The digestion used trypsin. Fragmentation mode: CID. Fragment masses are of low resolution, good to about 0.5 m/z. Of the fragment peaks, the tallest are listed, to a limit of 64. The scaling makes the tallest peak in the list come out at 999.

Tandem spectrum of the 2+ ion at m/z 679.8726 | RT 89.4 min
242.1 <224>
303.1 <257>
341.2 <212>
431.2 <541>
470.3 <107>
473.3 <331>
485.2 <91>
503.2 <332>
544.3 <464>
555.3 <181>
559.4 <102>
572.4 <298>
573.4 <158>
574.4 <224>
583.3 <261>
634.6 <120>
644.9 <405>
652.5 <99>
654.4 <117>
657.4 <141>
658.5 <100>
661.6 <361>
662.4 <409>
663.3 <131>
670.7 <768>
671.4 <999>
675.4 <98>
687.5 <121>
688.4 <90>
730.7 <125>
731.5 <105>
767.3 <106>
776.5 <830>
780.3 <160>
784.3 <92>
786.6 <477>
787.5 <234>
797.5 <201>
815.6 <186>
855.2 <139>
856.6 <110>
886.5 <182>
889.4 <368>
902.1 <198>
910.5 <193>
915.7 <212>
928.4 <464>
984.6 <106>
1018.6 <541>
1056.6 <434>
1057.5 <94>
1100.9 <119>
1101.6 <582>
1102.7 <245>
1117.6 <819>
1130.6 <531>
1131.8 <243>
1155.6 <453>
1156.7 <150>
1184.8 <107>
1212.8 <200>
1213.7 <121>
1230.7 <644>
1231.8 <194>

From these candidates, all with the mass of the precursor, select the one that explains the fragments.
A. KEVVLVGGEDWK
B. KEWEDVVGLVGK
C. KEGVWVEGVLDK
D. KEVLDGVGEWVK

Answer: B

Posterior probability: 0.99
Assigned peaks:
303.1	y3
473.3	y5
555.3	b4-H2O
572.4	y6
654.4	y7-NH3
670.7	parent-H2O 2+
786.6	y8
886.5	b7
915.7	y9
1056.6	b9
1057.5	b9 M+1
1101.6	y10
1102.7	y10 M+1
1155.6	b10
1156.7	b10 M+1
1230.7	y11
1231.8	y11 M+1